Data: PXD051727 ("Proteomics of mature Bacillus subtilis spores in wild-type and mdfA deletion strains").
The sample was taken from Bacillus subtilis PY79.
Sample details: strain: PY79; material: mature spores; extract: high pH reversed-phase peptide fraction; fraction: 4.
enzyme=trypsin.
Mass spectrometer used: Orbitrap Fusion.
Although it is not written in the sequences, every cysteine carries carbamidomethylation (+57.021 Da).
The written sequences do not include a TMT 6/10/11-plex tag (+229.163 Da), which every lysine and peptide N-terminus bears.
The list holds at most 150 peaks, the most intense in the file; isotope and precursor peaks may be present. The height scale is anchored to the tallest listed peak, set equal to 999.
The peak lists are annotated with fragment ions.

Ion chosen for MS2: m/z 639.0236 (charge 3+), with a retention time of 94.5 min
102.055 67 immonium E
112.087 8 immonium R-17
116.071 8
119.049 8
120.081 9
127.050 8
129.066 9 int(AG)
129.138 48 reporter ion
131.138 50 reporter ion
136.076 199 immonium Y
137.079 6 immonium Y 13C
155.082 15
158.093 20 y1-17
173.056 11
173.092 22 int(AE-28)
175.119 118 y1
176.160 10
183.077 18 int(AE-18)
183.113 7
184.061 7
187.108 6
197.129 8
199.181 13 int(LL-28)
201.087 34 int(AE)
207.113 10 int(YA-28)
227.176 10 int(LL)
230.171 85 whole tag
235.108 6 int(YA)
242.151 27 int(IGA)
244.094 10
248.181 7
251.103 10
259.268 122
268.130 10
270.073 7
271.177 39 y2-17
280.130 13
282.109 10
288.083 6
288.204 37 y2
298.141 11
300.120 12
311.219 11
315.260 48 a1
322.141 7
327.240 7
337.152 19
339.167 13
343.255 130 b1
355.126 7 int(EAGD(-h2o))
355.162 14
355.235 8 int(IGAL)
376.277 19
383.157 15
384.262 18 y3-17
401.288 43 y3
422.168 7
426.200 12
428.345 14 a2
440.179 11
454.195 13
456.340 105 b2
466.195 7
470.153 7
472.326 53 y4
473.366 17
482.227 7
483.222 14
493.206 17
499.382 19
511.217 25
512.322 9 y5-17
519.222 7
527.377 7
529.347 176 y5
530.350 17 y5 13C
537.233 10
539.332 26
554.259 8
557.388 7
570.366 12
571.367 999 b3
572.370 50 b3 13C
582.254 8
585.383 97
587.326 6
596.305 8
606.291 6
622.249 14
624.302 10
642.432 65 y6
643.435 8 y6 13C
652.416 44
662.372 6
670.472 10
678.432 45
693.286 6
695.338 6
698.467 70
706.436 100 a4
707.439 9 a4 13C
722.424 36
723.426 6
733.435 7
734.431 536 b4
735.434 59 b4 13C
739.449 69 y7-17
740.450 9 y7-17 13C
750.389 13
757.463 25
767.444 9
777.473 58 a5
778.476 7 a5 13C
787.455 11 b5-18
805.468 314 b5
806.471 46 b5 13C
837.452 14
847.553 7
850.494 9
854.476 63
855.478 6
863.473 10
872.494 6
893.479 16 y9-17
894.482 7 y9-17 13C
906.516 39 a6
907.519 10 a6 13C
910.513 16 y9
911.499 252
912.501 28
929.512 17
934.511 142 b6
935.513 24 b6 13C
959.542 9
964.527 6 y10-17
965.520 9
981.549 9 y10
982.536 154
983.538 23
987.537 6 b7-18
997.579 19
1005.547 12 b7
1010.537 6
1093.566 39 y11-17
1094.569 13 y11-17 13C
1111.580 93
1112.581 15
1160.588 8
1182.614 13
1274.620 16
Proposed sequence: LLDYAEAGD(-h2o)NIGALLR
Conf.: 75%